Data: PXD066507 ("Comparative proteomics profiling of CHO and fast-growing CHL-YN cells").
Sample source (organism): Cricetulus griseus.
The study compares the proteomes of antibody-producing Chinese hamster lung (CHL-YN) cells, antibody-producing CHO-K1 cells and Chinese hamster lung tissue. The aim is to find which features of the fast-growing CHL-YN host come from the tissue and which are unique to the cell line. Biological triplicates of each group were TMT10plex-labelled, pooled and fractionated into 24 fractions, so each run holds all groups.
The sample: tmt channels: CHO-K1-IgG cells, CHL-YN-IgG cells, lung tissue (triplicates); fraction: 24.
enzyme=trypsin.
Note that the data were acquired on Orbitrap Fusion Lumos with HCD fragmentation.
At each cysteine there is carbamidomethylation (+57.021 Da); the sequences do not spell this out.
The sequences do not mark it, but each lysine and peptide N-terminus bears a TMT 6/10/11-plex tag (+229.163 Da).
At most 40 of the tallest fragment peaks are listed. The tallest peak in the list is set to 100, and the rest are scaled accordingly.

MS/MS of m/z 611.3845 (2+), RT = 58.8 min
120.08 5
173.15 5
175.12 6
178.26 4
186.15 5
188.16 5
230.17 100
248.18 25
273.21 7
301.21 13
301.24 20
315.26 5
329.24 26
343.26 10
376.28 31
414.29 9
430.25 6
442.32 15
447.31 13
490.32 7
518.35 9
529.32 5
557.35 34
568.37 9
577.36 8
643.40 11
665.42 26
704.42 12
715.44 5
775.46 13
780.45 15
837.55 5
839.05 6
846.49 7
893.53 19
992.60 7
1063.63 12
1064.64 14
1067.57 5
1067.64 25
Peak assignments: {"376.28": "y1 +K", "447.31": "y2 +A", "518.35": "y3 +A", "665.42": "y4 +F", "780.45": "y5 +D", "893.53": "y6 +I", "329.24": "b1 +V", "442.32": "b2 +I", "557.35": "b3 +D", "704.42": "b4 +F", "775.46": "b5 +A", "846.49": "b6 +A", "301.24": "a1", "120.08": "immonium F", "230.17": "intact tag"}
Peptide call: VIDFAAK
Conf.: firm
Alternatives: none
PTMs: only the fixed ones
Calculated monoisotopic mass: 1220.7535 Da
Explained intensity: 61%
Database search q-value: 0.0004